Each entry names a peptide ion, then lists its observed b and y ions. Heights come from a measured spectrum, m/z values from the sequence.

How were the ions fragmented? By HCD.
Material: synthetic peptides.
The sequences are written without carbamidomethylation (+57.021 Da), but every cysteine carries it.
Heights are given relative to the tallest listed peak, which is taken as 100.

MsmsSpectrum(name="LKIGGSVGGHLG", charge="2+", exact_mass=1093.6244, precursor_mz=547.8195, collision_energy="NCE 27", mass=[906.516,853.453,769.457,740.369,683.347,655.414,626.326,556.345,539.294,510.303,491.277,453.761,427.230,412.292,383.204,355.270,326.182,242.186,189.123], RelativeIntensity=[10,100,3,58,10,2,4,2,9,23,29,33,3,2,3,20,5,49,6], assignment=["b(10)","y(10)","b(9)","y(9)","y(8)","b(7)","y(7)","b(6)","y(6)","b(11)^2","y(11)^2","b(10)^2","y(10)^2","b(4)","y(4)","b(3)","y(3)","b(2)","y(2)"])

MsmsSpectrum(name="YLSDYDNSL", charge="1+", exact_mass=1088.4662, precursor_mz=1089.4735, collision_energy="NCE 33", mass=[958.379,871.347,757.304,642.277,611.267,479.214,448.204,364.187,333.177,277.155,219.134,132.102], RelativeIntensity=[3,3,17,11,2,58,3,25,8,100,15,2], assignment=["b(8)","b(7)","b(6)","b(5)","y(5)","b(4)","y(4)","b(3)","y(3)","b(2)","y(2)","y(1)"])

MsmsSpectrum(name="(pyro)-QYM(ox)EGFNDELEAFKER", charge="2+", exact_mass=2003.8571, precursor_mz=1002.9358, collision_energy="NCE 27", mass=[1583.734,1454.691,1397.670,1355.510,1250.601,1136.558,1113.383,1021.531,984.340,892.489,869.313,865.888,792.370,779.405,755.271,727.849,699.338,650.362,625.804,608.202,579.325,551.181,432.257,422.138,304.162,175.119], RelativeIntensity=[8,24,24,4,70,42,13,51,8,40,4,20,24,49,20,58,22,64,13,92,40,31,53,100,37,23], assignment=["y(13)","y(12)","y(11)","b(11)","y(10)","y(9)","b(9)","y(8)","b(8)","y(7)","b(7)","y(14)^2","y(13)^2","y(6)","b(6)","y(12)^2","y(11)^2","y(5)","y(10)^2","b(5)","y(4)","b(4)","y(3)","b(3)","y(2)","y(1)"])

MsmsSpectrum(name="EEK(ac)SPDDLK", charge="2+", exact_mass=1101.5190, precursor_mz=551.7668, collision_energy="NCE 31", mass=[844.441,674.336,587.304,490.251,429.198,422.724,375.224,260.197,259.092,147.113], RelativeIntensity=[23,94,100,7,8,13,14,31,4,20], assignment=["y(7)","y(6)","y(5)","y(4)","b(3)","y(7)^2","y(3)","y(2)","b(2)","y(1)"])

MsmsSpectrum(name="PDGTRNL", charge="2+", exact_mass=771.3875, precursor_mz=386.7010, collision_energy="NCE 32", mass=[675.342,641.300,560.315,503.294,402.246,321.154,270.108,246.145,213.087,132.102], RelativeIntensity=[100,2,95,4,3,2,1,2,9,3], assignment=["y(6)","b(6)","y(5)","y(4)","y(3)","b(6)^2","b(3)","y(2)","b(2)","y(1)"])

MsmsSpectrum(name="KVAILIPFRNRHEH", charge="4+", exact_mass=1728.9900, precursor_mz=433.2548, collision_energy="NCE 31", mass=[751.921,716.402,659.860,603.318,546.776,525.376,501.616,498.250,477.937,422.178,412.292,364.853,299.208,285.119,228.171,156.077], RelativeIntensity=[13,14,47,20,100,14,1,3,2,2,9,10,2,1,1,17], assignment=["y(12)^2","y(11)^2","y(10)^2","y(9)^2","y(8)^2","b(5)","y(12)^3","y(7)^2","y(11)^3","y(3)","b(4)","y(8)^3","b(3)","y(2)","b(2)","y(1)"])

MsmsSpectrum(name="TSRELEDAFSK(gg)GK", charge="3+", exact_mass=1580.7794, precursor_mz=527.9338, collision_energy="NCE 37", mass=[1049.490,902.421,866.437,831.384,751.410,740.873,716.357,697.357,680.373,587.315,533.304,474.231,451.714,446.272,416.196,358.682,345.188,340.690,204.134,189.087,147.113], RelativeIntensity=[3,40,8,100,9,2,24,2,38,25,79,13,2,26,8,3,8,3,19,2,5], assignment=["b(9)","b(8)","y(7)","b(7)","y(6)","y(12)^2","b(6)","y(11)^2","y(5)","b(5)","y(4)","b(4)","b(8)^2","y(3)","b(7)^2","b(6)^2","b(3)","y(5)^2","y(2)","b(2)","y(1)"])

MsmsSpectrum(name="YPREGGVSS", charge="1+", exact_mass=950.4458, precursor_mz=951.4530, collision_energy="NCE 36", mass=[846.410,788.390,759.378,691.337,603.289,546.267,417.224,261.123], RelativeIntensity=[79,100,19,68,25,21,87,46], assignment=["b(8)","y(8)","b(7)","y(7)","b(5)","b(4)","b(3)","b(2)"])

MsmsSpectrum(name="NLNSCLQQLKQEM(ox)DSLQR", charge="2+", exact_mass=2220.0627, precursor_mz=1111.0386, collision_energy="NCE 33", mass=[1519.753,1391.695,1327.679,1263.636,1199.620,1150.552,1071.525,1054.017,1022.457,997.475,958.441,940.454,896.938,894.399,830.383,765.356,702.324,618.321,589.240,503.294,429.209,416.262,342.177,303.178,228.134,175.119], RelativeIntensity=[8,21,29,18,34,39,39,3,42,18,53,21,13,24,37,16,16,16,11,100,16,11,11,13,34,29], assignment=["y(12)","y(11)","b(11)","y(10)","b(10)","y(9)","b(9)","y(17)^2","y(8)","y(16)^2","b(8)","y(15)^2","y(14)^2","y(7)","b(7)","y(6)","b(6)","y(5)","b(5)","y(4)","b(4)","y(3)","b(3)","y(2)","b(2)","y(1)"])

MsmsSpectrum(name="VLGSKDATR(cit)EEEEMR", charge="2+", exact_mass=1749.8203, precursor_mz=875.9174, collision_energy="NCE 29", mass=[1266.527,1151.500,1080.463,826.383,822.330,772.420,769.841,741.330,697.814,693.287,671.372,600.335,564.245,485.308,435.202,357.213,306.159,270.181,213.160,175.119], RelativeIntensity=[49,37,17,27,100,29,62,18,15,41,33,45,37,12,36,16,73,11,46,32], assignment=["y(10)","y(9)","y(8)","y(14)^2","y(6)","b(8)","y(13)^2","y(12)^2","y(11)^2","y(5)","b(7)","b(6)","y(4)","b(5)","y(3)","b(4)","y(2)","b(3)","b(2)","y(1)"])

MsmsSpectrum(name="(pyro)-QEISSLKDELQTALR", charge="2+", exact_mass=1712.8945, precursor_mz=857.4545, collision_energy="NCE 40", mass=[1360.743,1273.711,1186.679,1126.563,1073.595,1013.479,945.500,884.436,830.473,737.417,701.430,680.875,637.359,593.843,588.346,537.301,528.230,507.243,460.288,441.198,359.240,354.166,288.203,241.082,175.119], RelativeIntensity=[17,17,22,2,70,4,100,7,54,2,38,5,3,3,23,14,2,1,19,22,12,64,10,11,34], assignment=["y(12)","y(11)","y(10)","b(10)","y(9)","b(9)","y(8)","b(8)","y(7)","y(13)^2","y(6)","y(12)^2","y(11)^2","y(10)^2","y(5)","y(9)^2","b(5)","b(9)^2","y(4)","b(4)","y(3)","b(3)","y(2)","b(2)","y(1)"])

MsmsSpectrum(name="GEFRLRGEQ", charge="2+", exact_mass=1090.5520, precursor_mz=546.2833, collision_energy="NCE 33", mass=[603.325,490.241,489.242,453.251,380.217,379.717,334.140,187.071], RelativeIntensity=[37,10,65,100,2,6,39,41], assignment=["b(5)","b(4)","y(4)","y(7)^2","b(6)^2","y(6)^2","b(3)","b(2)"])